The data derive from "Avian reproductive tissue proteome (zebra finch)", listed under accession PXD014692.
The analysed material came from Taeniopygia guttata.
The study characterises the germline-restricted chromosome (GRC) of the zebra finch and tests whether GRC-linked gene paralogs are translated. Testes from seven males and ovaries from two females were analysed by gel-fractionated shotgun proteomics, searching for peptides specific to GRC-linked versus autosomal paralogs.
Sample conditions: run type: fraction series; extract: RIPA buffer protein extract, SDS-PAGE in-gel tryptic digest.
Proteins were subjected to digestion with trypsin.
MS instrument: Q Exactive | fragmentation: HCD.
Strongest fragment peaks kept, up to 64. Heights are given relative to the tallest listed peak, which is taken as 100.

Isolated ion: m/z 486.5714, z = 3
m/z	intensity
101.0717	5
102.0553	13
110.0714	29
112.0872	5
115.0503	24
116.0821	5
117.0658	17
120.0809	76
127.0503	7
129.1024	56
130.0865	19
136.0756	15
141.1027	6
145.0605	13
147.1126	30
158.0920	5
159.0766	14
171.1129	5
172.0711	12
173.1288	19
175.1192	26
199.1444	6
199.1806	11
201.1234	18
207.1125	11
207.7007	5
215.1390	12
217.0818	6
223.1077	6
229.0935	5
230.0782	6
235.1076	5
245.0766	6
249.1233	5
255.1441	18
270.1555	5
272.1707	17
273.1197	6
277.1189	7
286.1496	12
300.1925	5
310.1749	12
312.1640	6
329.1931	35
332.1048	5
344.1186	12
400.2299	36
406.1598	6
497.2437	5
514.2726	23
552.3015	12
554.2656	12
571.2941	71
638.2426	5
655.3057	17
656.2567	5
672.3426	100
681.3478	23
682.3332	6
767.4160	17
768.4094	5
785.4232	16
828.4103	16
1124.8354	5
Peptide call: GGNDESLLTGNAGPR
ID confidence: almost certain
Competing matches: -
Modifications: none
Elemental formula: C58H96N20O24
Matched intensity: 58%
Backbone bonds with an ion: 11 of 14
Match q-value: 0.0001
Assigned peaks:
| m/z | ion |
|---|---|
| 175.1192 | y1 |
| 272.1707 | y2 |
| 329.1931 | y3 |
| 400.2299 | y4 |
| 514.2726 | y5 |
| 571.2941 | y6 |
| 286.1496 | y6++ |
| 672.3426 | y7 |
| 785.4232 | y8 |
| 115.0503 | b2 |
| 229.0935 | b3 |
| 344.1186 | b4 |
| 158.0920 | y1-NH3 |
| 255.1441 | y2-NH3 |
| 312.1640 | y3-NH3 |
| 497.2437 | y5-NH3 |
| 249.1233 | y5-NH3++ |
| 554.2656 | y6-NH3 |
| 655.3057 | y7-NH3 |
| 767.4160 | y8-H2O |
| 768.4094 | y8-NH3 |
| 656.2567 | b7-NH3 |
| 159.0766 | int TG |
| 172.0711 | int GN |
| 173.1288 | int SL-CO |
| 201.1234 | int SL |
| 215.1390 | int LT |
| 217.0818 | int ES |
| 230.0782 | int ND |
| 245.0766 | int DE |
| 273.1197 | int TGN |
| 102.0553 | imm E |
| 112.0872 | imm R-NH3 |